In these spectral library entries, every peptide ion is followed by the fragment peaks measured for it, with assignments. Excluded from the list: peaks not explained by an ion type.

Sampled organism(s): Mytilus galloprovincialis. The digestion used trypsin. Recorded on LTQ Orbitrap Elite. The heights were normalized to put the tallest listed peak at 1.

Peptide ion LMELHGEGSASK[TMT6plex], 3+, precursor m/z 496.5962
104.053 0.05 (imm M)
110.071 1.00 (imm H)
217.137 0.36 (a2)
223.155 0.08 (y2-H2O 2+)
230.170 0.45 (whole tag)
245.132 0.05 (b2)
306.119 0.05 (internal HGE-H2O)
308.172 0.04 (internal LHG)
324.130 0.08 (internal HGE)
362.182 0.08 (internal ELH-H2O)
374.174 0.08 (b3)
376.276 0.46 (y1)
380.193 0.12 (internal ELH)
437.214 0.06 (internal ELHG)
463.308 0.67 (y2)
511.230 0.04 (internal MELH)
534.345 0.23 (y3)
621.378 0.08 (y4)
678.399 0.26 (y5)
789.426 0.07 (y6-H2O)
807.442 0.16 (y6)
846.454 0.09 (y7-H2O)
864.462 0.55 (y7)
1001.518 0.20 (y8)
Match confidence: very high